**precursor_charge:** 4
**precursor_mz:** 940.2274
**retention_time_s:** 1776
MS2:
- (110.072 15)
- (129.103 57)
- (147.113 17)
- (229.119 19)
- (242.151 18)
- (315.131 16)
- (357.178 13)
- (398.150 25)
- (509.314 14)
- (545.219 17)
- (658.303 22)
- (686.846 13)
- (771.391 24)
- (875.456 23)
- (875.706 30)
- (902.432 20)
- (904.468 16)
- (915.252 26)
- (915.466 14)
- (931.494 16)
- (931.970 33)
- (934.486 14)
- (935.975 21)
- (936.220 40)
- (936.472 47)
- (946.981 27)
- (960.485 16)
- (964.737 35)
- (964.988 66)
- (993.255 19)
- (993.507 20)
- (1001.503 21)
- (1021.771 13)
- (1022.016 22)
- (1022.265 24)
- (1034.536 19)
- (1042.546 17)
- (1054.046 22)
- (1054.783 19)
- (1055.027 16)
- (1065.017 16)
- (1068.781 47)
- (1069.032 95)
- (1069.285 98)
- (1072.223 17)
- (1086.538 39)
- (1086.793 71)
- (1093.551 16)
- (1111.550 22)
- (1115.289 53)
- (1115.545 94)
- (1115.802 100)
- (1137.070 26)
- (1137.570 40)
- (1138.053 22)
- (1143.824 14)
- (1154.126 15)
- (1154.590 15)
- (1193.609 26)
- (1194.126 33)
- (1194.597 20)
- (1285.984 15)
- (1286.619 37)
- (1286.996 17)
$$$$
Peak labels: 147.11 -> y1, 1093.55 -> y19++, 1137.07 -> y20++, 1193.61 -> y21++, 398.15 -> b3, 545.22 -> b4, 658.30 -> b5, 771.39 -> b6, 902.43 -> b7, 686.85 -> b12++, 129.10 -> y1-H2O, 935.98 -> p-NH3++++, 110.07 -> immonium H, 936.22 -> p-NH3++++ isotope, 936.47 -> p-NH3++++ 2nd isotope, 1137.57 -> y20++ isotope
Matches:
- MEHFLLMKDGAVLSNAGHFDNEINKNDLKELSK [0.90]
PTMs: none
Precursor error: +5.4 ppm
Share of listed intensity explained: 23%
Backbone bonds with an ion: 9 of 32
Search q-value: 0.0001
Source protein: S-inosyl-L-homocysteine hydrolase (ahcY, Q6LYR8)
Protein positions: 276-308
Organism: Methanococcus maripaludis
Observed mass: 3756.880 Da
Order not shown by the fragments: M1-H3, K8-V12, N15-S32

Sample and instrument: The study covers Nitratidesulfovibrio vulgaris str. Hildenborough and Methanococcus maripaludis S2. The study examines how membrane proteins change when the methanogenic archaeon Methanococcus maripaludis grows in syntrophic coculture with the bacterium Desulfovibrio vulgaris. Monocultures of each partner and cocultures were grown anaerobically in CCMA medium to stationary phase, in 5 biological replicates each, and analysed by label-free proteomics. Sample details: treatment: monoculture; material: whole cells; medium: CCMA medium, anaerobic, 37 °C; time: stationary phase. The proteins underwent trypsin digestion. Instrument: Orbitrap Exploris 480; fragmentation: HCD.